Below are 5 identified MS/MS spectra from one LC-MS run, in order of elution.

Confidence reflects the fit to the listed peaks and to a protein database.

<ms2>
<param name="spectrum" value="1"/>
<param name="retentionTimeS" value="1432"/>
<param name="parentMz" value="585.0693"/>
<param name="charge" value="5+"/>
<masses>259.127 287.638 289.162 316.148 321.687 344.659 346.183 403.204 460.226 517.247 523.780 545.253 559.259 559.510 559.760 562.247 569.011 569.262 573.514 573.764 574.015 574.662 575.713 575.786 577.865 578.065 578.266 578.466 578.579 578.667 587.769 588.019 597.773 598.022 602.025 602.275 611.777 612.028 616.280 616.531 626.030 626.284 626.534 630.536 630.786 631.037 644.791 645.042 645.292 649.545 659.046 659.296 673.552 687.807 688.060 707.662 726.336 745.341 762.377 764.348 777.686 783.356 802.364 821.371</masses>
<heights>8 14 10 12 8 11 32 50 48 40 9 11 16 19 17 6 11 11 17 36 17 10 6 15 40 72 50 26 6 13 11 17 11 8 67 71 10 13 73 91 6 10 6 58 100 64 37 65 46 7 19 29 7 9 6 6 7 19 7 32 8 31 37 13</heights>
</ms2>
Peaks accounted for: 289.16 = y_3, 346.18 = y_4, 403.20 = y_5, 460.23 = y_6, 517.25 = y_7, 259.13 = y_7^2, 287.64 = y_8^2, 316.15 = y_9^2, 344.66 = y_10^2, 726.34 = b_24^3, 764.35 = b_26^3, 783.36 = b_27^3, 821.37 = b_29^3, 578.27 = int. PGIYM(ox)
Leading candidate: AHTPTPGIYM(ox)GRPTHSGGGGGGGGGGGGGGGGGGR
Estimated confidence: strong

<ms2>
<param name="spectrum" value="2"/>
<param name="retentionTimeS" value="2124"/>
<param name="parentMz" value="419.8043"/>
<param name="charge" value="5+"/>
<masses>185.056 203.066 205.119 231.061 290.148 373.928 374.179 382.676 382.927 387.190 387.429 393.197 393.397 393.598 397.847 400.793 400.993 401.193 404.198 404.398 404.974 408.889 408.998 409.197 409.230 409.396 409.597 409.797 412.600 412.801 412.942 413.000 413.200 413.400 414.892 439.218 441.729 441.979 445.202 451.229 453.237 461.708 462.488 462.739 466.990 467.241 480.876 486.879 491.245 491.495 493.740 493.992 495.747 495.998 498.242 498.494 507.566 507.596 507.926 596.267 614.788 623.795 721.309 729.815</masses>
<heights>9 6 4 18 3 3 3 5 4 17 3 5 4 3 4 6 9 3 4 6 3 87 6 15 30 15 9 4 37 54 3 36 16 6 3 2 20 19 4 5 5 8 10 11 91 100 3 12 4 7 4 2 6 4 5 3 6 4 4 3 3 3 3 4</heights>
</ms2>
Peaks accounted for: 409.23 = y_3, 205.12 = y_3^2, 414.89 = y_11^3, 453.24 = y_12^3, 507.60 = y_13^3, 231.06 = b_2, 729.82 = b_13-18^2, 203.07 = a_2, 507.93 = y_13^3 isotope
Leading candidate: DDTSRYDERPGPSPLPHR
Estimated confidence: strong

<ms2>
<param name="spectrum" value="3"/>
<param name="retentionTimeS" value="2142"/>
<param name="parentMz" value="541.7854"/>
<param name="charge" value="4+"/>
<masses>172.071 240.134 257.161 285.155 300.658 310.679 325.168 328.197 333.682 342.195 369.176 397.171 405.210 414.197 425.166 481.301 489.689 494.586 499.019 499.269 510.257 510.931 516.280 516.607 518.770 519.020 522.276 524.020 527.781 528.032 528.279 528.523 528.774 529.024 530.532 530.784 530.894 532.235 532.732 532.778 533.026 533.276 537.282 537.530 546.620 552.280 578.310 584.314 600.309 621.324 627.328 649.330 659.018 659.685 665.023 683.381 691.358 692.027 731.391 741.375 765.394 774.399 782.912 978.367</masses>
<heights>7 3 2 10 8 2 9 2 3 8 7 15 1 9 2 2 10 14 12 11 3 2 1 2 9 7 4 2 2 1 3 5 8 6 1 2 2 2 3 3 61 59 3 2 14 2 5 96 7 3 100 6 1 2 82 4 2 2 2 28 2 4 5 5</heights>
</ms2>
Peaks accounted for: 600.31 = y_6, 300.66 = y_6^2, 741.38 = y_16^2, 494.59 = y_16^3, 546.62 = y_17^3, 584.31 = y_18^3, 627.33 = y_19^3, 665.02 = y_20^3, 499.02 = y_20^4, 172.07 = b_2, 285.16 = b_3, 414.20 = b_4, 683.38 = b_6, 342.20 = b_6^2, 782.91 = b_16^2, 522.28 = b_16^3, 397.17 = b_4-17, 510.26 = b_5-17, 333.68 = b_6-17^2, 774.40 = b_16-17^2, 257.16 = a_3, 537.28 = prec-18^4, 537.53 = prec-17^4, 499.27 = y_20^4 isotope
Leading candidate: GNLELRPGATRPGASSPSRPGS
Estimated confidence: strong

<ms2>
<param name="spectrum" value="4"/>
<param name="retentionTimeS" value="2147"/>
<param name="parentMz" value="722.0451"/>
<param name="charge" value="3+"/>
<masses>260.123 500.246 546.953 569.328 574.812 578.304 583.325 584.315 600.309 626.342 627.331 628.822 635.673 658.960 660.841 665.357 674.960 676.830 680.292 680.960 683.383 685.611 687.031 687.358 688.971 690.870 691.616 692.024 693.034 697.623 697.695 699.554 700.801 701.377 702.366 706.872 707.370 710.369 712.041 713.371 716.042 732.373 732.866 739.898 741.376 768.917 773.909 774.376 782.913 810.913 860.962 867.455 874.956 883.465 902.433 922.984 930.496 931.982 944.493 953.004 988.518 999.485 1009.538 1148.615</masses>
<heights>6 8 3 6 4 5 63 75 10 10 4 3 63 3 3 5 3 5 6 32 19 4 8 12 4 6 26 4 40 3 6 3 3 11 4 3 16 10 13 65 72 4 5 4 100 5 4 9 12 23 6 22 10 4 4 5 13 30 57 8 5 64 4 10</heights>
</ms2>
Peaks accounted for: 260.12 = y_3, 600.31 = y_6, 774.38 = y_8, 902.43 = y_10, 999.49 = y_11, 500.25 = y_11^2, 628.82 = y_13^2, 741.38 = y_16^2, 627.33 = y_19^3, 683.38 = b_6, 1009.54 = b_10, 583.33 = b_11^2, 782.91 = b_16^2, 874.96 = b_18^2, 953.00 = b_19^2, 732.37 = y_16-18^2, 732.87 = y_16-17^2, 810.91 = y_17-17^2, 867.46 = y_18-17^2, 931.98 = y_19-17^2, 988.52 = y_20-17^2, 1148.62 = b_11-17, 574.81 = b_11-17^2, 773.91 = b_16-18^2, 944.49 = b_19-17^2, 716.04 = prec-18^3
Leading candidate: GNLELRPGATRPGASSPSRPGS
Estimated confidence: strong

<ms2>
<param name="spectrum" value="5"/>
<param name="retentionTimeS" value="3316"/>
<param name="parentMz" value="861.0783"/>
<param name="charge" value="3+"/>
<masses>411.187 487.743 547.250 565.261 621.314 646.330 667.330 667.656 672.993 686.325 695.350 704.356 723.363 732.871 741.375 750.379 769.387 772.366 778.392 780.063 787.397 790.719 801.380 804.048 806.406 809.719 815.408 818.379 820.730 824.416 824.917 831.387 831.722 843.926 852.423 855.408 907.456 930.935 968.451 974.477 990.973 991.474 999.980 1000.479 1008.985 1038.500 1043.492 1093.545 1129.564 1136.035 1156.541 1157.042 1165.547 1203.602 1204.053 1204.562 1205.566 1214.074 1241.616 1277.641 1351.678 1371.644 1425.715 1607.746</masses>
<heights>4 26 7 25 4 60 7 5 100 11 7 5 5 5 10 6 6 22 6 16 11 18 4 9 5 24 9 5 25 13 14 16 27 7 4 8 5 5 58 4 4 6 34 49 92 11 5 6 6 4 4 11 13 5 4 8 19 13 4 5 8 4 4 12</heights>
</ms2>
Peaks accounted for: 646.33 = y_6, 818.38 = y_8, 974.48 = y_9, 487.74 = y_9^2, 772.37 = y_14^2, 1008.99 = y_18^2, 1165.55 = y_21^2, 1214.07 = y_22^2, 809.72 = y_22^3, 565.26 = b_6, 1038.50 = b_10, 1607.75 = b_15, 968.45 = b_18^2, 1204.05 = b_23^2, 999.98 = y_18-18^2, 1000.48 = y_18-17^2, 1156.54 = y_21-18^2, 1157.04 = y_21-17^2, 1205.57 = y_22-17^2, 547.25 = b_6-18, 855.41 = prec-17^3, 411.19 = int. PPTD, 686.33 = int. PPYDRG, 1204.56 = b_23^2 isotope
Leading candidate: GPPPTDPYGRPPPYDRGDYGPPGR
Estimated confidence: strong

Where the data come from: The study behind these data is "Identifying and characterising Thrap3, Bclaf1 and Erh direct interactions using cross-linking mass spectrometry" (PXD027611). Origin (species): Mus musculus. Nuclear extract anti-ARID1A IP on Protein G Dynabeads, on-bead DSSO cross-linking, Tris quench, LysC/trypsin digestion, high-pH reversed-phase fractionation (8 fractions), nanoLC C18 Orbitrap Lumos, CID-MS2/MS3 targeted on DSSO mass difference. Experimental condition: strain: mouse embryonic stem cells; material: nuclear extract; treatment: DSSO cross-linking; extract: anti-ARID1A immunoprecipitation, high-pH reversed-phase fractionated. Proteins were digested with trypsin. Instrument and fragmentation method: Orbitrap Fusion Lumos, CID.